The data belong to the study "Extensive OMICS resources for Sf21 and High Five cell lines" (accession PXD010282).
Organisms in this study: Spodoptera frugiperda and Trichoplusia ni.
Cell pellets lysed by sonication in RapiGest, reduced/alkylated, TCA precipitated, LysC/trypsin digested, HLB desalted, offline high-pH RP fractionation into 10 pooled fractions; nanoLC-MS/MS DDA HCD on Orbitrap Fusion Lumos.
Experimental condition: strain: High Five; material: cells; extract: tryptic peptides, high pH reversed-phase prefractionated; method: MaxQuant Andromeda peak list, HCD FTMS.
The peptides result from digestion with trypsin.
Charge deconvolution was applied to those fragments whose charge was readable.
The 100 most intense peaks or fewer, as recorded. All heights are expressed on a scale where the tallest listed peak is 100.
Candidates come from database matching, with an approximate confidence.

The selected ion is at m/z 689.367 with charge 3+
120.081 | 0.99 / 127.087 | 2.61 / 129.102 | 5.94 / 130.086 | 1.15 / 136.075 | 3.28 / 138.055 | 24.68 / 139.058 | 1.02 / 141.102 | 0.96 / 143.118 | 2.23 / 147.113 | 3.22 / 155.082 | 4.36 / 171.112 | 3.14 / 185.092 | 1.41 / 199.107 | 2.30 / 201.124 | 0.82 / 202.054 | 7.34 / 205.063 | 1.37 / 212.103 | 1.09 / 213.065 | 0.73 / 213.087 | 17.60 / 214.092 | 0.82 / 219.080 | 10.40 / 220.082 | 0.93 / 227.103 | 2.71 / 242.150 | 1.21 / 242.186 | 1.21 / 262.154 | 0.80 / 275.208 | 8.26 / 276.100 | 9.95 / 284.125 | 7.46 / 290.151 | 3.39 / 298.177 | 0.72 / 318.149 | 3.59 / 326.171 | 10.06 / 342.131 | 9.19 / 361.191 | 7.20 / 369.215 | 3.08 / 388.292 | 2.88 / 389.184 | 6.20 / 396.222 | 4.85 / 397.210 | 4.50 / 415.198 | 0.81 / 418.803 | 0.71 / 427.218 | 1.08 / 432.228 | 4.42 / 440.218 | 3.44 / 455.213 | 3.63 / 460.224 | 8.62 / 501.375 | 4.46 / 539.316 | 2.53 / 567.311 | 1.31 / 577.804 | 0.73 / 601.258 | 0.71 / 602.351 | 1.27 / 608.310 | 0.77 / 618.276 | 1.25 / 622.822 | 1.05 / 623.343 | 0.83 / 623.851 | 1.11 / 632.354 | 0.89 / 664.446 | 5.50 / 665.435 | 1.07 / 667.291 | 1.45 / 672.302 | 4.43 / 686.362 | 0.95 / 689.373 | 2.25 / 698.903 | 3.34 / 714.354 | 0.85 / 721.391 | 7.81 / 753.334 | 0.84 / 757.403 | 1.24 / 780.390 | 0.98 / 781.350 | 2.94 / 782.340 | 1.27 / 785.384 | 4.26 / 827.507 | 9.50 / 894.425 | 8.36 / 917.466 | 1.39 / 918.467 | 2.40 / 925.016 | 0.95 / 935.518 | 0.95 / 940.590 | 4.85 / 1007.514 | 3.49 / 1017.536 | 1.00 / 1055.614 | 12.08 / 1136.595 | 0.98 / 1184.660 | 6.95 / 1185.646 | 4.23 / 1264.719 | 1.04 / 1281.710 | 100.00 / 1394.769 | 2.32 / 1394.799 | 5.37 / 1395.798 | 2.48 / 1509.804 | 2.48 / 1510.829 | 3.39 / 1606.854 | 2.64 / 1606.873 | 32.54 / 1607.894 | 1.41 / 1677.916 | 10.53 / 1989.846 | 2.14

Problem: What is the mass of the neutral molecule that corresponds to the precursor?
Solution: 2065.079 Da, where the mass equals 3 times (m/z − 1.00728).

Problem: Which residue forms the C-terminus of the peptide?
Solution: K, lysine.

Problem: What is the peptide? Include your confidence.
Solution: AM[Oxidation]GLAPDLPEDLYYLIKK
Match confidence: 99%

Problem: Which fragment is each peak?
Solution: 147.113 -> y(1), 275.208 -> y(2), 388.292 -> y(3), 501.375 -> y(4), 664.446 -> y(5), 827.507 -> y(6), 940.590 -> y(7), 1055.614 -> y(8), 1184.660 -> y(9), 1281.710 -> y(10), 1394.799 -> y(11), 1509.804 -> y(12), 1606.873 -> y(13), 1677.916 -> y(14), 219.080 -> b(2), 276.100 -> b(3), 389.184 -> b(4), 460.224 -> b(5), 672.302 -> b(7), 785.384 -> b(8), 129.102 -> y(1)-H2O, 130.086 -> y(1)-NH3, 632.354 -> y(10)-H2O++, 155.082 -> b(2)-CH4SO, 212.103 -> b(3)-CH4SO, 396.222 -> b(5)-CH4SO, 721.391 -> b(8)-CH4SO, 361.191 -> a(4), 432.228 -> a(5), 689.373 -> p+++, 143.118 -> int(GL-CO), 171.112 -> int(GL), 185.092 -> int(PD-CO), 199.107 -> int(PE-CO), 205.063 -> int(M[Oxidation]G), 213.087 -> int(PD), 227.103 -> int(PE), 242.150 -> int(GLA), 242.186 -> int(IK), 284.125 -> int(APD), 318.149 -> int(M[Oxidation]GL), 326.171 -> int(PDL), 342.131 -> int(PED), 397.210 -> int(LAPD), 440.218 -> int(LYY), 455.213 -> int(DLPE), 618.276 -> int(PEDLY), 667.291 -> int(PDLPED), 136.075 -> imm Y, 214.092 -> int(PD) 13C, 220.082 -> b(2) 13C, 1395.798 -> y(11) 13C